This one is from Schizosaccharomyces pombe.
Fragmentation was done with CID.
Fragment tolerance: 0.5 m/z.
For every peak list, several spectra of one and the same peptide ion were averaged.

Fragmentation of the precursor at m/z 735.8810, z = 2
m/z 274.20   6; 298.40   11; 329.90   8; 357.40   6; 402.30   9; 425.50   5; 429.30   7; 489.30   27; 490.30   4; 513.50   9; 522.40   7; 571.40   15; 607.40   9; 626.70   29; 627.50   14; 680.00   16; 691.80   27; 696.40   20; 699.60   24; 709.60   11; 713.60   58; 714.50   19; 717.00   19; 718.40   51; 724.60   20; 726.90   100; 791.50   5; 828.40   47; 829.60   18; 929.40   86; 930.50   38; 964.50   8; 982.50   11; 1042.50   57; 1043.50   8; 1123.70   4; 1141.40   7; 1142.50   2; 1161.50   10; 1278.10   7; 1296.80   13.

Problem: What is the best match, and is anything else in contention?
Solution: LSEVLTDSHSQVR (0.99)

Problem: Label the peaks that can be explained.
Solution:
ion	m/z
prec-H2O++	726.90
y8+	929.40
y6+	713.60
y9+	1042.50
y7+	828.40
y8+ isotope	930.50
y4+	489.30
y6-NH3+	696.40
y6+ isotope	714.50
y7+ isotope	829.60
y10++	571.40
b12+	1296.80
b9+	982.50
y3+	402.30
b9-H2O+	964.50
y9+ isotope	1043.50
b4+	429.30
y2+	274.20
y6++	357.40
y4+ isotope	490.30
y10-H2O+	1123.70

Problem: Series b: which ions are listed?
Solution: b4, b9 and b12.

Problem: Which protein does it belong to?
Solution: eIF-2-alpha kinase activator gcn1 (gcn1, Q10105), residues 1527 to 1539.

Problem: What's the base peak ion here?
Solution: That peak, m/z 726.90, is prec-H2O++: the whole peptide after loss of water.

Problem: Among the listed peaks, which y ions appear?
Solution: y2, y3, y4, y6, y7, y8, y9 and y10.